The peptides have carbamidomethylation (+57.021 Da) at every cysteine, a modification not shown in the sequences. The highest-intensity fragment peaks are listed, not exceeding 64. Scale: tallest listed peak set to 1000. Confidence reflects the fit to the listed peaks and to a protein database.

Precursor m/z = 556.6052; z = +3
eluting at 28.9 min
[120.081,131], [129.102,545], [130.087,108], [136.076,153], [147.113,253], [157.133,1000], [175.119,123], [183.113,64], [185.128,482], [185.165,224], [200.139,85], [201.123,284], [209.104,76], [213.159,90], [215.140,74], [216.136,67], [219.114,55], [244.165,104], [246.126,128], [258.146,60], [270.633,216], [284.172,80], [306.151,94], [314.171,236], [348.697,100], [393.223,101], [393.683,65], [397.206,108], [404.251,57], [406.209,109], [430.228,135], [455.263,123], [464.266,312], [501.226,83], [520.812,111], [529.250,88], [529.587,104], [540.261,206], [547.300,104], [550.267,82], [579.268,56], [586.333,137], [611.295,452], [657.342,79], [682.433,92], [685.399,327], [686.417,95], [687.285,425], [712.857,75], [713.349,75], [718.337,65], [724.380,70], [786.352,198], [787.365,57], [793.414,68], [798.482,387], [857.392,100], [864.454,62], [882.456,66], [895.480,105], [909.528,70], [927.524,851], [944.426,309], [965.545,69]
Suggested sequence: HAALM[Oxidation]AISAVGEGCHK
Probability: 99%
PTMs: oxidation on M5
Molecular formula: C69H114N22O22S2
Explained intensity: 37%
Bond coverage: 11 of 15
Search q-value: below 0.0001
Organism: Nasonia vitripennis
Neutral mass: 1666.794 Da
Residues whose order the peaks leave open: H1-A2, A3-L4, G11-E12, G13-C14
Fragment assignments:
* 129.102 = y1-H2O
* 130.087 = y1-NH3
* 147.113 = y1
* 209.104 = b2
* 258.146 = int SAV
* 270.633 = b5(2+)
* 284.172 = y2
* 306.151 = b6(2+)
* 393.223 = b4
* 393.683 = y7(2+)
* 397.206 = b8-H2O(2+)
* 406.209 = b8(2+)
* 501.226 = y4
* 529.250 = y10(2+)
* 540.261 = b5
* 547.300 = b6-CH4SO
* 611.295 = b6
* 687.285 = y6
* 724.380 = b7
* 786.352 = y7
* 793.414 = b8-H2O
* 857.392 = y8
* 882.456 = b9
* 944.426 = y9

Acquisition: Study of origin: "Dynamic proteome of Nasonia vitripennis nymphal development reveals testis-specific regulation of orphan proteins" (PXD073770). Sample: Nasonia vitripennis. For digestion, trypsin was used. The peptides were measured on Q Exactive HF.